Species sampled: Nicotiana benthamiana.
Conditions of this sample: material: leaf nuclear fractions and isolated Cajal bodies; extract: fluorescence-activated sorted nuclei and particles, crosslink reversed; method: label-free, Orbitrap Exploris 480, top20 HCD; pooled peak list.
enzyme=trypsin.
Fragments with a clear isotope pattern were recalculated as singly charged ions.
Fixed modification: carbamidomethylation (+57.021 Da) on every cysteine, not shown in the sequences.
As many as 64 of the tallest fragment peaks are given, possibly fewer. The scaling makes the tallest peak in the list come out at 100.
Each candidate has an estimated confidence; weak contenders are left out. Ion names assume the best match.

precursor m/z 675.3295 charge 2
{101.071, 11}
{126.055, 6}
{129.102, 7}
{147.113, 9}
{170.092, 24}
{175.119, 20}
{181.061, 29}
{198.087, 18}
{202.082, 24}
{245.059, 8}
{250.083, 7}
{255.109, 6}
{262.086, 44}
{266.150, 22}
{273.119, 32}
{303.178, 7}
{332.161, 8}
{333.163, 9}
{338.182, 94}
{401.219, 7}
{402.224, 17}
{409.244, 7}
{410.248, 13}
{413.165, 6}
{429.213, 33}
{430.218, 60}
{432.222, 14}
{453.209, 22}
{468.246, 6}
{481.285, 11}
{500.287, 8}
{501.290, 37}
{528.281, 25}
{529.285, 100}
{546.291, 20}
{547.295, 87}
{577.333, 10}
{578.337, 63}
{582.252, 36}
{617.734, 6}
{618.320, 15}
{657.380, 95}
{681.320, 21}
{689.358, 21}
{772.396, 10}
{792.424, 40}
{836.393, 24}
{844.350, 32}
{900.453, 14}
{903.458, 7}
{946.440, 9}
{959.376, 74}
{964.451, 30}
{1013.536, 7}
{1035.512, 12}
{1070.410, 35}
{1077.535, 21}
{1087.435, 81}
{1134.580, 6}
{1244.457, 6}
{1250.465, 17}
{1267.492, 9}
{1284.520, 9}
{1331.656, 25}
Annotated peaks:
175.119,y1
303.178,y2
432.222,y3
618.320,y5
689.358,y6
836.393,y7
964.451,y8
1077.535,y9
202.082,b2
273.119,b3
772.396,y7-CH4SO
900.453,y8-CH4SO
946.440,y8-H2O
1013.536,y9-CH4SO
255.109,b3-H2O
101.071,imm. Q
Interpretation: NSALQM[+15.9949]ASVEQR [90%]
Mods: oxidation on M6; Chemical formula: C53H92N18O21S; Calculated mass: 1348.6405 Da; Mass error: +2.9 ppm; Cleavages seen: 9 of 11; Source protein: Factor of DNA methylation 1-like isoform X1 (LOC107818442, A0A1S4CFK1); Location: 379-390; Precursor neutral mass: 1348.644 Da